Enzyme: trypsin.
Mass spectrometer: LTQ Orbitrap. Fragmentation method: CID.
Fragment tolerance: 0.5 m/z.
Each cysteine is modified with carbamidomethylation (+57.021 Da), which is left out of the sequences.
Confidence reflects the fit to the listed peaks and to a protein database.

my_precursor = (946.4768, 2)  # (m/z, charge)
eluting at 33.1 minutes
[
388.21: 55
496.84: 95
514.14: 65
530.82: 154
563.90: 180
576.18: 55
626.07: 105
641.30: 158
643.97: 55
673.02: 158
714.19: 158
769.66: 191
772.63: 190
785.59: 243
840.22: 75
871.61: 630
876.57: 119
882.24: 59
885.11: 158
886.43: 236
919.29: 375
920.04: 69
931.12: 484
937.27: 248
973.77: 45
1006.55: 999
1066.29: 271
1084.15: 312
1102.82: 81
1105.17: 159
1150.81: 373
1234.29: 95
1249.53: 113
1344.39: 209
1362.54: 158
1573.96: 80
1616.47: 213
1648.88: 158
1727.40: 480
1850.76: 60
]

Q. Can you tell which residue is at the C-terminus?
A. Lysine, symbol K.

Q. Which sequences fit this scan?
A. TLEEGQEVSFEITQGPK
ID confidence: probable, 90%

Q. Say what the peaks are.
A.
mz,ion
641.30,b6-NH3
673.02,y12-H2O(2+)
772.63,y7
886.43,b8
919.29,y8
937.27,precursor-H2O(2+)
1006.55,y9
1249.53,b11
1362.54,b12 or y12
1648.88,b15

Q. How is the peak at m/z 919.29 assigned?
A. m/z 919.29 represents y8, namely the last 8 residues (FEITQGPK), charge 1+.

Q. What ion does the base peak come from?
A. At m/z 1006.55: y9, corresponding to the last 9 residues (SFEITQGPK), charge 1+.

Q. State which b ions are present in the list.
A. b8, b11 and b15.